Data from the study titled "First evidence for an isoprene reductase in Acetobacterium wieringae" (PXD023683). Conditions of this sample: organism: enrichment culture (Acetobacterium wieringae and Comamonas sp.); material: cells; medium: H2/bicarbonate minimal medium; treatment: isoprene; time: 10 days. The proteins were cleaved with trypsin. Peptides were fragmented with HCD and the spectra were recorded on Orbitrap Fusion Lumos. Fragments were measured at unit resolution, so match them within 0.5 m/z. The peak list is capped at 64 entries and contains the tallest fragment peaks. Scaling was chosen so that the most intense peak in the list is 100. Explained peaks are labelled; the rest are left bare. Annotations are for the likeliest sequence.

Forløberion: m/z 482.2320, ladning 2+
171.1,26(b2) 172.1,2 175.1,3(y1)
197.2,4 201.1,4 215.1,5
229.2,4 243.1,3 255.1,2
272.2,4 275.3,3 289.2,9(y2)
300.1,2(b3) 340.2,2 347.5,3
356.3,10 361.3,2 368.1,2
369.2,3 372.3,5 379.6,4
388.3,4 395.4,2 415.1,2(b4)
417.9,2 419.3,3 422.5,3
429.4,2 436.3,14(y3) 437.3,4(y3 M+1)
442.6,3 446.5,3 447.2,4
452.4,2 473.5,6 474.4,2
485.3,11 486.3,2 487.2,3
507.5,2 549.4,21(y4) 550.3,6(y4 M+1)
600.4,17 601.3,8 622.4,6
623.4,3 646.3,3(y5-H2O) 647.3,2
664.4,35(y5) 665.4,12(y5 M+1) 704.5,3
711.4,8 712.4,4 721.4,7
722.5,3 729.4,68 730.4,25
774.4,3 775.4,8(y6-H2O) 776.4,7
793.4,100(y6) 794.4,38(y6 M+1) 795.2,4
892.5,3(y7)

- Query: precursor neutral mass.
  962.449 Da = 2 × (m/z − 1.00728).

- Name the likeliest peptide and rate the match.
  AVEDLM[Oxidation]NR (confidence 99%)